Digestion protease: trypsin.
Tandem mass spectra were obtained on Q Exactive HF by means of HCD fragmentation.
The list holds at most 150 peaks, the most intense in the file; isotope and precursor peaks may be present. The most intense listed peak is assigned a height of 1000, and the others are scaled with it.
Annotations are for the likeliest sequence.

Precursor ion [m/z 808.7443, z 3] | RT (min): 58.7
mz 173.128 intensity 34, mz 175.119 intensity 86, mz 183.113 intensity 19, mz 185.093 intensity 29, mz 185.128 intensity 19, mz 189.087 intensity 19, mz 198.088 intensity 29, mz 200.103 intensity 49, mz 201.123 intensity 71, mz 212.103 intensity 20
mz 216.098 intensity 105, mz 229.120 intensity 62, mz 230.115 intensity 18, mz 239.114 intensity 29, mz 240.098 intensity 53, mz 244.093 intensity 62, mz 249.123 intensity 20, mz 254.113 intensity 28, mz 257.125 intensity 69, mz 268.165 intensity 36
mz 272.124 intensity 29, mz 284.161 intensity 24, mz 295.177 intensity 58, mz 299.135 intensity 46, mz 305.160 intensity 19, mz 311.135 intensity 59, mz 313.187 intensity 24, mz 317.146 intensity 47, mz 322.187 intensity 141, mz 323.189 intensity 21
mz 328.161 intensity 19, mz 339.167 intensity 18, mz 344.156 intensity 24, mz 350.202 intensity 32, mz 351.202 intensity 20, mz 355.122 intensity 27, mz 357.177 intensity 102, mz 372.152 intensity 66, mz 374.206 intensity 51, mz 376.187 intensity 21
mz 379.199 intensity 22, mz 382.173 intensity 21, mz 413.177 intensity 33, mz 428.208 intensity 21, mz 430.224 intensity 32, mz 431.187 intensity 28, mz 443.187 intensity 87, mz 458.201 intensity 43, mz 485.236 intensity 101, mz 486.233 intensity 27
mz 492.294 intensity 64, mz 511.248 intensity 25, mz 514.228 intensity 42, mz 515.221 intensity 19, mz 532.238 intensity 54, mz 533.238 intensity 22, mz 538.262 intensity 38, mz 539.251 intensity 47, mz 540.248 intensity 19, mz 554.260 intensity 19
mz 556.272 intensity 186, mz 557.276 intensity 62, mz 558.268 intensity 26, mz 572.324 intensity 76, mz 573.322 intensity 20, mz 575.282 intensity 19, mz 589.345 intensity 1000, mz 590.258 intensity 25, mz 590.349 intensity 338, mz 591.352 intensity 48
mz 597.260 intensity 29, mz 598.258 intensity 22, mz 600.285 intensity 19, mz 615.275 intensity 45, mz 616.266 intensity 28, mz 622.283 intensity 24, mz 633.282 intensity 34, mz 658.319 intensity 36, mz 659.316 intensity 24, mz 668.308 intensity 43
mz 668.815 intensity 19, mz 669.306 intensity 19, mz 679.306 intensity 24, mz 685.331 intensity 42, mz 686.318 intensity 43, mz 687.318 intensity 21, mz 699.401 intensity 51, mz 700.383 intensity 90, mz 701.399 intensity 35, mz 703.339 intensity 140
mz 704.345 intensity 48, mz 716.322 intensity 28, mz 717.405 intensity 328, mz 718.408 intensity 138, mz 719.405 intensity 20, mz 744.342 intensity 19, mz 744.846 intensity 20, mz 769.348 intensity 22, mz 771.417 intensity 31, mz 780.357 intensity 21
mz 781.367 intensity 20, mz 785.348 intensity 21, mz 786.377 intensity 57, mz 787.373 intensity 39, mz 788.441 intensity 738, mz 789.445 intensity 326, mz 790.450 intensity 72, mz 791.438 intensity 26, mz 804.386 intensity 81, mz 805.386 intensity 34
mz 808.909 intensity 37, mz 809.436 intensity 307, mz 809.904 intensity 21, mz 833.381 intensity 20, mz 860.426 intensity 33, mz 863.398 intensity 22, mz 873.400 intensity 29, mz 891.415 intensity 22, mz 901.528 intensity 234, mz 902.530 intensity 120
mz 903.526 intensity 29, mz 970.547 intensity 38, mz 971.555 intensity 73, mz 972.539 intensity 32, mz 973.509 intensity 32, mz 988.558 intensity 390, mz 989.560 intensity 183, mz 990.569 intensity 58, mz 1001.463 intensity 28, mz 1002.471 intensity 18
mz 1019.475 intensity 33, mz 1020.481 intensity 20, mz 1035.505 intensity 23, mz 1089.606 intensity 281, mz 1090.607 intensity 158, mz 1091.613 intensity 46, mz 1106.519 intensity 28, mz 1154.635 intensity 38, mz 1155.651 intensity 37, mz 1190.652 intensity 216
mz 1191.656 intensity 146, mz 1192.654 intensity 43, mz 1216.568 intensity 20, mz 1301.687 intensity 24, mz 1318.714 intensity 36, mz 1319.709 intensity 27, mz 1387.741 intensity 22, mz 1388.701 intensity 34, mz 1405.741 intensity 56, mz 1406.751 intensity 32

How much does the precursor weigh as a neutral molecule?
2423.211 Da, where the mass equals 3 times (m/z − 1.00728).

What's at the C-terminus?
Arginine, R.

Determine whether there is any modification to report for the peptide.
No, none to report.

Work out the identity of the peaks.
* 175.119 = y1+ +R
* 322.187 = y2+ +F
* 492.294 = y4+ +GI
* 589.345 = y5+ +P
* 295.177 = y5++
* 717.405 = y6+ +Q
* 788.441 = y7+ +A
* 901.528 = y8+ +L
* 988.558 = y9+ +S
* 1089.606 = y10+ +T
* 1190.652 = y11+ +T
* 1318.714 = y12+ +Q
* 1405.741 = y13+ +S
* 229.120 = b2+ +LD
* 357.177 = b3+ +Q
* 485.236 = b4+ +Q
* 556.272 = b5+ +A
* 703.339 = b6+ +F
* 804.386 = b7+ +T
* 891.415 = b8+ +S
* 1019.475 = b9+ +Q
* 1106.519 = b10+ +S
* 305.160 = y2-NH3+
* 572.324 = y5-NH3+
* 700.383 = y6-NH3+
* 771.417 = y7-NH3+
* 970.547 = y9-H2O+
* 1301.687 = y12-NH3+
* 1387.741 = y13-H2O+
* 339.167 = b3-H2O+
* 538.262 = b5-H2O+
* 539.251 = b5-NH3+
* 685.331 = b6-H2O+
* 686.318 = b6-NH3+
* 786.377 = b7-H2O+
* 1001.463 = b9-H2O+
* 1216.568 = b11-H2O+
* 201.123 = a2+
* 185.128 = int LA
* 189.087 = int TS
* 198.088 = int SQ-H2O
* 200.103 = int QA
* 212.103 = int QT-H2O
* 216.098 = int SQ
* 230.115 = int QT
* 244.093 = int DQ
* 249.123 = int FT
* 257.125 = int QQ
* 268.165 = int PGI
* 299.135 = int TSQ-H2O
* 313.187 = int LAQ
* 317.146 = int TSQ
* 328.161 = int QQA
* 344.156 = int QSQ
* 372.152 = int DQQ
* 431.187 = int SQSQ
* 443.187 = int DQQA
* 323.189 = y2+ isotope
* 557.276 = b5+ isotope
* 573.322 = y5-NH3+ isotope
* 590.349 = y5+ isotope
* 591.352 = y5+ 2nd isotope
* 687.318 = b6-NH3+ isotope
* 704.345 = b6+ isotope
* 718.408 = y6+ isotope
* 719.405 = y6+ 2nd isotope
* 787.373 = b7-H2O+ isotope
* 789.445 = y7+ isotope
* 790.450 = y7+ 2nd isotope
* 805.386 = b7+ isotope
* 902.530 = y8+ isotope
* 903.526 = y8+ 2nd isotope
* 989.560 = y9+ isotope
* 990.569 = y9+ 2nd isotope
* 1002.471 = b9-H2O+ isotope
* 1020.481 = b9+ isotope
* 1090.607 = y10+ isotope
* 1091.613 = y10+ 2nd isotope
* 1191.656 = y11+ isotope
* 1192.654 = y11+ 2nd isotope
* 1319.709 = y12+ isotope
* 1406.751 = y13+ isotope

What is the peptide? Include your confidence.
LDQQAFTSQSQTTSLAQPGIFR [99%]

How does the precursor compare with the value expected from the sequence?
The m/z should be 808.7433 in theory, so the error is +1.2 ppm.